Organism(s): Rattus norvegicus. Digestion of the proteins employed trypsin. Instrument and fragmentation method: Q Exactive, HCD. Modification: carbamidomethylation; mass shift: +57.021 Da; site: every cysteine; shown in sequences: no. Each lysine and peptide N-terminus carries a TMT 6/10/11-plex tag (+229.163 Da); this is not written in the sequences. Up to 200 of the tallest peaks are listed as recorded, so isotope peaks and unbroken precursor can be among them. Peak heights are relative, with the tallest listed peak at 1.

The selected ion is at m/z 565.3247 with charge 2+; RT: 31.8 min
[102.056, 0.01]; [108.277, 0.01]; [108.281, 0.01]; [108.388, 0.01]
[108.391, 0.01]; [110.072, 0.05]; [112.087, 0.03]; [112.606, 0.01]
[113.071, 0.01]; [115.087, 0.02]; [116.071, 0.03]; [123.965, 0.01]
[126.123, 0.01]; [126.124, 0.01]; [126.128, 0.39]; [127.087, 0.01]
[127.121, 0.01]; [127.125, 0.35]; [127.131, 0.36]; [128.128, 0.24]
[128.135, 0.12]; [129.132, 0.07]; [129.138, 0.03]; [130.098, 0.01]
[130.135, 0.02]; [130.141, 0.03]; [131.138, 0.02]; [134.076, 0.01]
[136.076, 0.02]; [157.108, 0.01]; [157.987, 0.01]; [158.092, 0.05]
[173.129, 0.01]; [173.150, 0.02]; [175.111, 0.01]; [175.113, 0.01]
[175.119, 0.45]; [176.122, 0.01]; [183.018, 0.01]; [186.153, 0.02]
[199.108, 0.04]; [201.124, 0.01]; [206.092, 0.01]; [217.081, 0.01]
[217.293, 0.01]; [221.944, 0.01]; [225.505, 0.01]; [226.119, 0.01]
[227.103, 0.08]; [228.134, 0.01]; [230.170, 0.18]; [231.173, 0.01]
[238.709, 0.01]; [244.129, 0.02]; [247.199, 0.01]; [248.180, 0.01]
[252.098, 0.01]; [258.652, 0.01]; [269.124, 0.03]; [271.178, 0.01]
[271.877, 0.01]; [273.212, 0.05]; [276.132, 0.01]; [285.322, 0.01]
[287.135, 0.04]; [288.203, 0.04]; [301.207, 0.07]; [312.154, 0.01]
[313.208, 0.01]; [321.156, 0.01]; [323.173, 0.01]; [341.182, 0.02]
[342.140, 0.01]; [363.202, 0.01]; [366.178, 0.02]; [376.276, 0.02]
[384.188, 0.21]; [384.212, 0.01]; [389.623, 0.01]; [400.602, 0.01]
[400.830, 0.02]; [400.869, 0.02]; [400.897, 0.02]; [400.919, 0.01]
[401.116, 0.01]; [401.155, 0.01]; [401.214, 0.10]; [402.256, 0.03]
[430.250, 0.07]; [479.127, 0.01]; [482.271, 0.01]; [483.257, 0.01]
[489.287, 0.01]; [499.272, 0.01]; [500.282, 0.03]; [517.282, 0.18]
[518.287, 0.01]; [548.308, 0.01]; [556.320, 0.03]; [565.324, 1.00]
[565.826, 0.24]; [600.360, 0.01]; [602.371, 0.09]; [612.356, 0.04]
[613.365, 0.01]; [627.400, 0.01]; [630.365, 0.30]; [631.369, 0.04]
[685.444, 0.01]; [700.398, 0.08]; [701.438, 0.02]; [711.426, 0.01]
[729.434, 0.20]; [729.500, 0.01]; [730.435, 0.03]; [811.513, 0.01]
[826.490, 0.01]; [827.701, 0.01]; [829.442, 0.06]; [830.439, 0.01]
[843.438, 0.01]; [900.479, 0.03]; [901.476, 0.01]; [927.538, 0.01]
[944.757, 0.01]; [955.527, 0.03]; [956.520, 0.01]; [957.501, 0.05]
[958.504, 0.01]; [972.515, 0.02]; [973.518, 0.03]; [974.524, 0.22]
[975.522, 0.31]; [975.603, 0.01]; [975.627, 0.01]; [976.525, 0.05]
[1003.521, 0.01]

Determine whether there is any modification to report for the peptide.
No.

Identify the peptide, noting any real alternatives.
1) AESIVPER (firm, 99%)

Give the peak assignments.
102.06 imm. E
112.09 imm. R-NH3
126.12 reporter
126.12 reporter
126.13 reporter
127.12 reporter
127.13 reporter
127.13 reporter
128.13 reporter
128.14 reporter
129.13 reporter
129.14 reporter
130.14 reporter
130.14 reporter
131.14 reporter
157.11 y1-H2O
158.09 y1-NH3
173.13 int(SI-CO)
175.12 y1
176.12 y1 13C
199.11 int(PE-CO)
201.12 int(SI)
217.08 int(ES)
227.10 int(PE)
230.17 tag ion
231.17 tag ion 13C
273.21 a1
287.14 y2-NH3
301.21 b1
384.19 y3-NH3
401.21 y3
402.26 a2
430.25 b2
482.27 y4-H2O
483.26 y4-NH3
489.29 a3
499.27 b3-H2O
500.28 y4
517.28 b3
518.29 b3 13C
556.32 precursor-H2O 2+
565.32 precursor 2+
565.83 precursor 2+ 13C
602.37 a4
612.36 b4-H2O
630.37 b4
631.37 b4 13C
700.40 y6
701.44 a5
711.43 b5-H2O
729.43 b5
730.44 b5 13C
826.49 b6
829.44 y7
830.44 y7 13C
927.54 a7
955.53 b7